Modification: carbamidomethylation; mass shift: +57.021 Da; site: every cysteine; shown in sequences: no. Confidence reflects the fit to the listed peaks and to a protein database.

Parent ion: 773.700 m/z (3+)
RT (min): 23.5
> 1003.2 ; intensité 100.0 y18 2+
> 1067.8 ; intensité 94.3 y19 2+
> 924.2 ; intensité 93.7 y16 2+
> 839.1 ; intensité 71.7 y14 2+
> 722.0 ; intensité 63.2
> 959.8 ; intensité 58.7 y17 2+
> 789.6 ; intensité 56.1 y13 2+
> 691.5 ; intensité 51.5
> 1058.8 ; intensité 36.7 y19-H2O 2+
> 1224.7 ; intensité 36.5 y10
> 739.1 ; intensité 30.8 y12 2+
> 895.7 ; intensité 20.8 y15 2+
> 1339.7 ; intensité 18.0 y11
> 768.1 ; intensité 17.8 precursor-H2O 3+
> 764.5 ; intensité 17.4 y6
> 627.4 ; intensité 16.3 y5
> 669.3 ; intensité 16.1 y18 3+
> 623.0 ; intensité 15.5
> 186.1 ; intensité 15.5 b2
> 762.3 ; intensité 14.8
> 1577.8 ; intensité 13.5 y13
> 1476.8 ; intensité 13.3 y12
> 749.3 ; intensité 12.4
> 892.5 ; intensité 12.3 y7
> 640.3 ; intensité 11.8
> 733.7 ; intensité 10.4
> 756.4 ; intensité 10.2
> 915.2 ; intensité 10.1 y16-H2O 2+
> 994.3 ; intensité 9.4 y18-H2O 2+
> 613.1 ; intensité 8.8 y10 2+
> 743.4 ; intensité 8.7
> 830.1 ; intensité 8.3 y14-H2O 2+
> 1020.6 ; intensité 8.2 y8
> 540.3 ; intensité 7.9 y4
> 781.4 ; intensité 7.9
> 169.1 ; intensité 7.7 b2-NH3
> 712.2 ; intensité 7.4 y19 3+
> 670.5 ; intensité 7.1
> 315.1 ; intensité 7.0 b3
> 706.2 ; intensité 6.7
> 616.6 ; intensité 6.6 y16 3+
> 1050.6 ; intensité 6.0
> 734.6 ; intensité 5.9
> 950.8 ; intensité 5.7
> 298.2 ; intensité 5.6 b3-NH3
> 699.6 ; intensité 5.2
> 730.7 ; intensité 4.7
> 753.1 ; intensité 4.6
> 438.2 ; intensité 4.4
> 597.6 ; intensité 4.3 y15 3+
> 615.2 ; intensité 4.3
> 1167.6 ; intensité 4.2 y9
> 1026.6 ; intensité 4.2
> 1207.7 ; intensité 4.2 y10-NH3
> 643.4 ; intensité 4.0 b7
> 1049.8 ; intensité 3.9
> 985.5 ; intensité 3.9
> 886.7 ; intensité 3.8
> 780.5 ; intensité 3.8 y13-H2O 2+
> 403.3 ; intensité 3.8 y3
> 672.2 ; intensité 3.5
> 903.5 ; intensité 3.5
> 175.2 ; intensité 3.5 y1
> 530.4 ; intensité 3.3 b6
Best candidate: GQESAGIVTHDGFQQHSHVER - very high
Molecular formula: C97H147N33O34
Monoisotopic mass: 2318.0788 Da
Order not fixed by the main ion series: G1-Q2, V19-E20

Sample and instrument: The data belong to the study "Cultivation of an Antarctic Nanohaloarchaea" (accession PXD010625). Recorded for this sample: run type: fraction series; organism: Candidatus Nanohaloarchaeum antarcticus with Halorubrum lacusprofundi (enrichment co-culture); material: cells (whole cell protein extract); extract: SDS-PAGE gel slice, in-gel trypsin digest; fraction: gel slice 52-95 kDa. Proteolytic enzyme: trypsin. Analysis was carried out on Orbitrap Fusion Lumos. Low-resolution MS/MS; allow 0.5 m/z on fragment masses.